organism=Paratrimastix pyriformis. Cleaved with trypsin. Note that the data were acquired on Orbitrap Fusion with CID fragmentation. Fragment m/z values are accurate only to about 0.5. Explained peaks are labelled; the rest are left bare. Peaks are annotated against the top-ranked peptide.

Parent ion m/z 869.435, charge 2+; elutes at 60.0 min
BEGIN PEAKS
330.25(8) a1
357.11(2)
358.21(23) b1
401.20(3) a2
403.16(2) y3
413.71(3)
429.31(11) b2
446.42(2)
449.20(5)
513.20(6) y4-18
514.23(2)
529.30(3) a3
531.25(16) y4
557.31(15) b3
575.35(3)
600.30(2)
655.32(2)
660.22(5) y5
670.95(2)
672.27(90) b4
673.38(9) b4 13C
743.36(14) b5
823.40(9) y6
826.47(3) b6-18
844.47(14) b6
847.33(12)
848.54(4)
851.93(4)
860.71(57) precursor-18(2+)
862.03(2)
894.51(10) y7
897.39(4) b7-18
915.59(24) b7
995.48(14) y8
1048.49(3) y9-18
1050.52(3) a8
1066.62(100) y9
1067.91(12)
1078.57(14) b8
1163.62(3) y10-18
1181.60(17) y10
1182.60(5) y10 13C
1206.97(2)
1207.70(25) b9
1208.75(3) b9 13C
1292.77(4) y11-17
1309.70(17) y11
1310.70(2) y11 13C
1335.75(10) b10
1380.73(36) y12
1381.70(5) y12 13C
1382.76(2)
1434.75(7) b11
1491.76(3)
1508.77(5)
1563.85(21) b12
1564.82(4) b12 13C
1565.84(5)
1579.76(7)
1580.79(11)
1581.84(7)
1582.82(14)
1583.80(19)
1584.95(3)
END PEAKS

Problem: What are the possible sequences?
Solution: (tmt)-QAQDATAYEQVER (confidence 0.99)

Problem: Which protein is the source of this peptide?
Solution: 40S ribosomal protein S11 (PAPYR_2802, A0ABQ8UUB4), residues 17 to 29.

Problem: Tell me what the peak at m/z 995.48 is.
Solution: The ion at m/z 995.48 is y8, corresponding to the last 8 residues (TAYEQVER), charge 1+.

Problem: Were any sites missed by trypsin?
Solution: No site was missed.